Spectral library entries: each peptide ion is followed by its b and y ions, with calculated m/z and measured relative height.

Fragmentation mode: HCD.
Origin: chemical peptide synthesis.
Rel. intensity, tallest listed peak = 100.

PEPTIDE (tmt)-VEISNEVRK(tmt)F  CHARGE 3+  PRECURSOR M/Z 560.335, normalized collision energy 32
mz 166.086 abund 3 y1
mz 329.239 abund 8 b1
mz 340.226 abund 3 y3^2+
mz 389.760 abund 100 y4^2+
mz 454.282 abund 2 y5^2+
mz 458.281 abund 20 b2
mz 523.344 abund 22 y2
mz 554.819 abund 7 y7^2+
mz 571.365 abund 19 b3
mz 578.830 abund 8 b8^2+
mz 611.361 abund 21 y8^2+
mz 658.397 abund 12 b4
mz 675.883 abund 34 y9^2+
mz 772.440 abund 19 b5
mz 901.483 abund 56 b6
mz 1000.551 abund 3 b7
mz 1108.631 abund 3 y7

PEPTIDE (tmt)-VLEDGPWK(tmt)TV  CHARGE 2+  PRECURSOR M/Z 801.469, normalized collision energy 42
mz 329.239 abund 100 b1
mz 442.323 abund 39 b2
mz 571.365 abund 28 b3
mz 576.392 abund 27 y3
mz 686.392 abund 83 b4
mz 692.405 abund 9 b8^2+
mz 742.929 abund 1 b9^2+
mz 743.414 abund 28 b5
mz 762.471 abund 5 y4
mz 840.466 abund 4 b6
mz 859.524 abund 12 y5
mz 916.545 abund 41 y6
mz 1026.546 abund 6 b7
mz 1031.572 abund 7 y7
mz 1160.615 abund 4 y8
mz 1273.699 abund 7 y9

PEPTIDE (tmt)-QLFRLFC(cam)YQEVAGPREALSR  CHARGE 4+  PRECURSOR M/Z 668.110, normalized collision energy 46
mz 120.081 abund 100 imm F
mz 175.119 abund 80 y1
mz 262.151 abund 15 y2
mz 358.229 abund 63 b1
mz 375.235 abund 10 y3
mz 387.745 abund 24 b4^2+
mz 414.738 abund 6 y7^2+
mz 443.249 abund 5 y8^2+
mz 444.287 abund 6 b5^2+
mz 446.272 abund 35 y4
mz 471.313 abund 59 b2
mz 478.767 abund 8 y9^2+
mz 517.821 abund 24 b6^2+
mz 528.301 abund 26 y10^2+
mz 575.315 abund 31 y5
mz 592.823 abund 7 y11^2+
mz 597.836 abund 46 b7^2+
mz 618.381 abund 22 b3
mz 656.852 abund 12 y12^2+
mz 679.368 abund 23 b8^2+
mz 699.042 abund 2 b15^3+
mz 738.384 abund 15 y13^2+
mz 742.056 abund 3 b16^3+
mz 743.397 abund 38 b9^2+
mz 771.404 abund 3 y19^3+
mz 807.919 abund 43 b10^2+
mz 818.399 abund 10 y14^2+
mz 857.453 abund 7 b11^2+
mz 891.933 abund 10 y15^2+
mz 921.482 abund 8 b13^2+
mz 948.475 abund 12 y16^2+
mz 956.527 abund 4 y9
mz 1112.580 abund 4 b16^2+
mz 1156.602 abund 4 y19^2+
mz 1357.729 abund 4 b8

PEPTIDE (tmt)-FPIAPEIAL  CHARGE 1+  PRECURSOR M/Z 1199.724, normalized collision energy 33
mz 377.239 abund 100 b1
mz 474.291 abund 23 b2
mz 542.318 abund 23 y5
mz 587.375 abund 71 b3
mz 613.356 abund 7 y6
mz 658.413 abund 84 b4
mz 823.492 abund 9 y8
mz 884.508 abund 26 b6
mz 997.592 abund 14 b7
mz 1068.629 abund 14 b8